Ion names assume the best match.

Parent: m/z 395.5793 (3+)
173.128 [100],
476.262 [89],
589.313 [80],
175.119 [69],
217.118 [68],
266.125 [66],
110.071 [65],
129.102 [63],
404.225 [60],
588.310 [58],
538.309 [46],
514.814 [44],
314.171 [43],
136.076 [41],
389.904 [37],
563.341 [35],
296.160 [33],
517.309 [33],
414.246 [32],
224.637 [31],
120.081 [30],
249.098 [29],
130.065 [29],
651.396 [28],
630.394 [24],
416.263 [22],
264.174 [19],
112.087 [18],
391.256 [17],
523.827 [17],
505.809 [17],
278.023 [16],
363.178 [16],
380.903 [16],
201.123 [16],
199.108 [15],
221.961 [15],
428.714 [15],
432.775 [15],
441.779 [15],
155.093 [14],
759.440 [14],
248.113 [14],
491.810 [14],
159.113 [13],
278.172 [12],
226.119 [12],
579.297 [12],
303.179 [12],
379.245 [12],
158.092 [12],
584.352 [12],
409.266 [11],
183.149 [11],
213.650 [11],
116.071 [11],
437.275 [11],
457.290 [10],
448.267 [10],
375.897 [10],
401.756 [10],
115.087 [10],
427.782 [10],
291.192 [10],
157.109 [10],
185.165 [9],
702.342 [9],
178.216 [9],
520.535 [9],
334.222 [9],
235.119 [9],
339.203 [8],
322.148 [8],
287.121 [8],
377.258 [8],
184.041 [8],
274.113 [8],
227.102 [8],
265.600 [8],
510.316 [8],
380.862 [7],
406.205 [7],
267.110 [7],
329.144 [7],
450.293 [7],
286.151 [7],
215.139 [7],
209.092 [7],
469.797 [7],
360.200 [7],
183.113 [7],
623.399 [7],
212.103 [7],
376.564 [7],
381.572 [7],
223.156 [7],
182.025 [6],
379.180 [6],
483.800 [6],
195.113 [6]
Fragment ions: [(175.119, "y1"), (303.179, "y2"), (404.225, "y3"), (517.309, "y4"), (630.394, "y5"), (759.440, "y6"), (514.814, "y8++"), (213.650, "b3++"), (278.172, "b4++"), (391.256, "b6++"), (441.779, "b7++"), (505.809, "b8++"), (157.109, "y1-H2O"), (158.092, "y1-NH3"), (286.151, "y2-NH3"), (409.266, "b3-NH3"), (538.309, "b4-NH3"), (651.396, "b5-NH3"), (432.775, "b7-H2O++"), (389.904, "parent-NH3+++"), (112.087, "immonium R-NH3")]
Peptide candidates:
* RLRELLTQR | almost certain
Precursor mass error: +1.0 ppm
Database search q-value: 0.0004
Protein: Coronin-2A (CORO2A, Q92828)
Position in protein: 496-504
Protein's organism: Homo sapiens
Residues the ladder does not order: L2-R3

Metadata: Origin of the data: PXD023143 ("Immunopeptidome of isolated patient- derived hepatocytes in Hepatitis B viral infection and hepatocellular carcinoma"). The specimen is from Homo sapiens. There was no protease digestion in this experiment. Fragmentation: HCD; instrument: Orbitrap Fusion Lumos.